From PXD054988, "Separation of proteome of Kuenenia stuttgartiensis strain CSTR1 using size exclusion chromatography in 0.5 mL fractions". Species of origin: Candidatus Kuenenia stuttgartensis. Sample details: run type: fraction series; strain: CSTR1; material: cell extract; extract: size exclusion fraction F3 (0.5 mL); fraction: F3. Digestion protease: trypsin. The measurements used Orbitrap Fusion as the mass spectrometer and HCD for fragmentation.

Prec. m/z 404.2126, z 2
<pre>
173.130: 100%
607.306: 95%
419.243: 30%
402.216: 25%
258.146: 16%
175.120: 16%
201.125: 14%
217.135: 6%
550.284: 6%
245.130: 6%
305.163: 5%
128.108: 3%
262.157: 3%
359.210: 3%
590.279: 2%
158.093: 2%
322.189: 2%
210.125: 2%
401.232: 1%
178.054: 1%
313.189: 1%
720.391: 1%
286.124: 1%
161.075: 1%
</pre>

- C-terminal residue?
  Residue: arginine (R).

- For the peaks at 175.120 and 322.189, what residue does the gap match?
  The separation is 147.069, consistent with phenylalanine (F) at residue mass 147.068.

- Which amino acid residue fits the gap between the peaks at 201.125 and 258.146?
  With a residue mass of 57.021, glycine (G) matches the gap of 57.021.

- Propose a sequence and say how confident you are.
  SLGMPFR
Est. probability: 99%

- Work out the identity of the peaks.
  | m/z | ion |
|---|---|
| 173.13 | a2 |
| 607.31 | y5 |
| 419.24 | y3 |
| 402.22 | y3-NH3 |
| 258.15 | b3 |
| 175.12 | y1 |
| 201.13 | b2 |
| 217.14 | int(PF-CO) |
| 550.28 | y4 |
| 245.13 | int(PF) |
| 305.16 | y2-NH3 |
| 590.28 | y5-NH3 |
| 158.09 | y1-NH3 |
| 322.19 | y2 |
| 401.23 | y3-H2O |
| 720.39 | y6 |
| 286.12 | int(GMP) |

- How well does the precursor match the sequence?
  The error is -0.3 ppm relative to the theoretical m/z of 404.2127.

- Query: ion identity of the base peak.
  At m/z 173.130: a2, corresponding to the first 2 residues (SL), charge 1+, minus CO.

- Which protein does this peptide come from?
  Large ribosomal subunit protein uL5 (rplE, Q1Q145, Kuenenia stuttgartiensis), residues 180 to 186.

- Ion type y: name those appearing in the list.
  y1, y2, y3, y4, y5 and y6.